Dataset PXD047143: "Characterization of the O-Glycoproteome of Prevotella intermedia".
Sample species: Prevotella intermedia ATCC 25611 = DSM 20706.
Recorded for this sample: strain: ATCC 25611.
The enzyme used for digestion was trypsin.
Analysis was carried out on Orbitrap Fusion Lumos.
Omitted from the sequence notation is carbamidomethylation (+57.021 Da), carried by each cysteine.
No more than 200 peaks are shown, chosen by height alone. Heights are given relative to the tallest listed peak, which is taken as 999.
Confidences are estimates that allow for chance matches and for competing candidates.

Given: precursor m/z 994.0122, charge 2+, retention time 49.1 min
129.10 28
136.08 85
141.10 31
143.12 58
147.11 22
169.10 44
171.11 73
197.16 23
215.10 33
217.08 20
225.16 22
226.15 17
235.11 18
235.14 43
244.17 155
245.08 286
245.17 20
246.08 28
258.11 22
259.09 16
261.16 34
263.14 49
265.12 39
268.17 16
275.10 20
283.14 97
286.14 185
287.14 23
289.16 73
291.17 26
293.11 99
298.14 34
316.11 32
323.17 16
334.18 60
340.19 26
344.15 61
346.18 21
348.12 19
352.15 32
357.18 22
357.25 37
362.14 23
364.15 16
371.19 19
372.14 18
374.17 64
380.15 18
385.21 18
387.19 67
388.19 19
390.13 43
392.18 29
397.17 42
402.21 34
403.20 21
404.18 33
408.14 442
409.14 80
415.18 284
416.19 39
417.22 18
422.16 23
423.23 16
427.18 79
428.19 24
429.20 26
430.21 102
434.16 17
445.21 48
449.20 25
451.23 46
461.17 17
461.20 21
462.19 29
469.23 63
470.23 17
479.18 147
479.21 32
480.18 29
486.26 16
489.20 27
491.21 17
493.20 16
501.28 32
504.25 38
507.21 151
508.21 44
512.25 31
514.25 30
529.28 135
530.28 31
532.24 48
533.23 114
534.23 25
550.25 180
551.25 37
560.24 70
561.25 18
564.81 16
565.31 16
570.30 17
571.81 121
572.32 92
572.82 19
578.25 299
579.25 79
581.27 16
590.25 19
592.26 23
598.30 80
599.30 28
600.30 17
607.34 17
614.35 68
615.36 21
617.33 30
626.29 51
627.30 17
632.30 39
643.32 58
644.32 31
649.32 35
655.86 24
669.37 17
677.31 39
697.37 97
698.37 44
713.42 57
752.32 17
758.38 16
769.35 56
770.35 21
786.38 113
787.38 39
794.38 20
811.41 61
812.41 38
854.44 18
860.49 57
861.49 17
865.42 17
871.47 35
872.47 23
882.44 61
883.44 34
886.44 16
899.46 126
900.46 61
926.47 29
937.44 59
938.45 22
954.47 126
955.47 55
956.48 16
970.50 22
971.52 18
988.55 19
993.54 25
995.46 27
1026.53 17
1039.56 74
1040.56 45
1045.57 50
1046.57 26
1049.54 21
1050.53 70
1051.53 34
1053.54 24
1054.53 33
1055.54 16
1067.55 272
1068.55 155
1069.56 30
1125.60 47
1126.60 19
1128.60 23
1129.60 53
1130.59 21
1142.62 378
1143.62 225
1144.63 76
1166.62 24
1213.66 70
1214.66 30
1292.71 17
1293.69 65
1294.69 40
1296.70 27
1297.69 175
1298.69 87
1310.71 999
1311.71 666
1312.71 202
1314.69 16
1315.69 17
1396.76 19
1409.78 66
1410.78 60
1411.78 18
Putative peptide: AVDEYVPAPGQFVNE[Methyl]LPK
Confidence in the match: highly likely
Modified residues: methylation on E15; Formula: C92H139N21O28; Calculated monoisotopic mass: 1986.0098 Da; Cleavages seen: 15 of 17; Residues the ladder does not order: A1-V2, N14-E15
Peak annotations: 129.10 is y1-H2O; 136.08 is imm. Y; 143.12 is a2; 147.11 is y1; 171.11 is b2; 226.15 is y2-H2O; 244.17 is y2; 245.17 is y2 13C; 268.17 is int VPA; 283.14 is int PGQ; 286.14 is b3; 287.14 is b3 13C; 323.17 is int PAPG; 344.15 is int VDE; 357.18 is int VNE[Methyl]; 357.25 is y3; 371.19 is int NE[Methyl]L; 374.17 is int EYV-H2O; 387.19 is a4; 388.19 is a4 13C; 390.13 is int DEY-H2O; 392.18 is int EYV; 397.17 is b4-H2O; 408.14 is int DEY; 409.14 is int DEY 13C; 415.18 is b4; 416.19 is b4 13C; 430.21 is int PGQF; 451.23 is int PAPGQ; 504.25 is int FVNE[Methyl]; 507.21 is int VDEY; 508.21 is int VDEY 13C; 529.28 is int PGQFV; 530.28 is int PGQFV 13C; 550.25 is a5; 551.25 is a5 13C; 560.24 is b5-H2O; 571.81 is y10^2; 572.32 is y10^2 13C; 572.82 is y10^2 13C2; 578.25 is b5; 579.25 is b5 13C; 598.30 is int PAPGQF; 599.30 is int PAPGQF 13C; 600.30 is int PAPGQF 13C2; 607.34 is y11^2; 614.35 is y5; 615.36 is y5 13C; 643.32 is int PGQFVN; 649.32 is a6; 655.86 is y12^2; 677.31 is b6; 713.42 is y6; 860.49 is y7; 861.49 is y7 13C; 988.55 is y8; 1045.57 is y9; 1046.57 is y9 13C; 1125.60 is y10-NH3; 1126.60 is y10-NH3 13C; 1142.62 is y10; 1143.62 is y10 13C; 1144.63 is y10 13C2; 1213.66 is y11; 1214.66 is y11 13C; 1292.71 is y12-H2O; 1293.69 is y12-NH3; 1294.69 is y12-NH3 13C; 1310.71 is y12; 1311.71 is y12 13C; 1312.71 is y12 13C2; 1409.78 is y13; 1410.78 is y13 13C; 1411.78 is y13 13C2